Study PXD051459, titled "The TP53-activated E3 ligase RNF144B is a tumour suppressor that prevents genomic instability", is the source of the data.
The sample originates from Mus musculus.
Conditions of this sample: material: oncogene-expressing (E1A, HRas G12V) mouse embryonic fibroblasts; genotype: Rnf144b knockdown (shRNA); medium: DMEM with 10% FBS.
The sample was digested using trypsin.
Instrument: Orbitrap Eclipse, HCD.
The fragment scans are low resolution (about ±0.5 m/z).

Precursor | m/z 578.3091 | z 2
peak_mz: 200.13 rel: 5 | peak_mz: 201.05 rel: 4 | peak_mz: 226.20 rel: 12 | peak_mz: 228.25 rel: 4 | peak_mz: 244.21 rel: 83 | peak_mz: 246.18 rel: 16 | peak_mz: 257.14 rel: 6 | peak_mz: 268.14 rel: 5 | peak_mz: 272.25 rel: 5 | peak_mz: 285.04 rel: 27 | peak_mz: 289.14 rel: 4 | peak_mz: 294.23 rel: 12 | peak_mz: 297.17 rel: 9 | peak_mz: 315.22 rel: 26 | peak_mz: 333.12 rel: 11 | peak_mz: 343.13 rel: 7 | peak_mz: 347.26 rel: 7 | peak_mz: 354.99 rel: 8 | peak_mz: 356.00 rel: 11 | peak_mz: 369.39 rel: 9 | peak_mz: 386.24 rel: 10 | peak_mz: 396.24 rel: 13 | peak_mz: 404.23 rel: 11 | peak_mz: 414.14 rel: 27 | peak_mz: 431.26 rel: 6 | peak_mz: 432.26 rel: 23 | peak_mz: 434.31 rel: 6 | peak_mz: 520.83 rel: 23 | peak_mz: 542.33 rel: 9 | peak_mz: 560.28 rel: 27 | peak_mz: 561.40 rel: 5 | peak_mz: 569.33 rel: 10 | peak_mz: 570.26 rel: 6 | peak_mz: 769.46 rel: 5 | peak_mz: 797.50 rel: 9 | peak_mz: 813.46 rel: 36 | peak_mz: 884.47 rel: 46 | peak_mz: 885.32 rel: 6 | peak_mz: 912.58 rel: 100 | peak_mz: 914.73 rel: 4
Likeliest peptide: DARPASSAGVPK
Probability: 0.90
Could also be: n/a
Share of listed intensity explained: 44%
Bonds covered: 3 of 11
Source protein: Tetratricopeptide repeat protein 9A (Ttc9, Q3V038)
Location: 97-108
Taxon: Mus musculus
Observed mass: 1154.604 Da
Fragment assignments: {"y2-H2O": 226.20, "y2": 244.21, "a3": 315.22, "y11^2": 520.83, "p-H2O^2": 569.33, "y9": 813.46, "b10": 912.58}